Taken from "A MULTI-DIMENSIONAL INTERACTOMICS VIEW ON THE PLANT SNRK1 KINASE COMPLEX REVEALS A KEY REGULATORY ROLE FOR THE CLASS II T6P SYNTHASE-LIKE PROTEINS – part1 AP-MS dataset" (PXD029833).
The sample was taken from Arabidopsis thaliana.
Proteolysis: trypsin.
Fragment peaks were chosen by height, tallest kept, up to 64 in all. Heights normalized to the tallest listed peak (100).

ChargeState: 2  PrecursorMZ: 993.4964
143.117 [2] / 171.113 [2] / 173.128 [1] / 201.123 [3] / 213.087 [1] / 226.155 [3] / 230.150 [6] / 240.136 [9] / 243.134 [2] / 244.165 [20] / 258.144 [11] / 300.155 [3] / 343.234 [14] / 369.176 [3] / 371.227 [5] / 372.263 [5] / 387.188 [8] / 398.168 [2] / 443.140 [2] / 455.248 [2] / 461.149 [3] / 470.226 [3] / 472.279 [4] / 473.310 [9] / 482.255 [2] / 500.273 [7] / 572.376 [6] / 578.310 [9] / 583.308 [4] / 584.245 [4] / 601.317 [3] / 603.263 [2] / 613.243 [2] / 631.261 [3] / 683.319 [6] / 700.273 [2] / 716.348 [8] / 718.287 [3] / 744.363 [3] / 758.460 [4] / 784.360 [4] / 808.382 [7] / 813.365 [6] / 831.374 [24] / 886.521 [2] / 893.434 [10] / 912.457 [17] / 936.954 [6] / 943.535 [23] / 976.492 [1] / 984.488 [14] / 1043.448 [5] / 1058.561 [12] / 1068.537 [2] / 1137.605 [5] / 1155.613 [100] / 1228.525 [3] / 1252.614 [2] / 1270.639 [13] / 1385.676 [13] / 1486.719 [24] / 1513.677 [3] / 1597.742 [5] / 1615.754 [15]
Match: LSGLETDDPN(deam)GGAWVTKPK
ID confidence: 99%
Mods: deamidation on N10; Molecular formula: C87H136N22O31; Theoretical neutral mass: 1984.9742 Da; Bond coverage: 16 of 18; Precursor neutral mass: 1984.978 Da
Annotated peaks: {"y11": 1155.61, "y14": 1486.72, "b8": 831.37, "y9": 943.54, "y2": 244.17, "y15": 1615.75, "precursor-H2O++": 984.49, "a4": 343.23, "y13": 1385.68, "y12": 1270.64, "y10": 1058.56, "b3": 258.14, "y17++": 893.43, "b3-H2O": 240.14, "y11++": 578.31, "y4": 473.31, "b7": 716.35, "int(SGLE)": 387.19, "b5": 500.27, "y15++": 808.38, "y18++": 936.95, "b8-H2O": 813.37, "y5": 572.38, "a3": 230.15, "y11-H2O": 1137.61, "y3": 372.26, "y15-H2O": 1597.74, "b4": 371.23, "b10": 1043.45, "y6": 758.46, "y9++": 472.28, "int(PN(deam)GGAW)": 584.25, "b6-H2O": 583.31, "int(ETDD)": 461.15, "b13": 1228.53, "y2-H2O": 226.16, "b15": 1513.68, "b2": 201.12, "int(GLE)": 300.16, "b6": 601.32, "y8": 886.52, "int(GL)": 171.11, "int(DDPN(deam))": 443.14, "int(GL-CO)": 143.12, "int(LE)": 243.13, "y12-H2O": 1252.61, "int(PN(deam)GGA)": 398.17, "b5-H2O": 482.26, "a2": 173.13, "int(DP)": 213.09}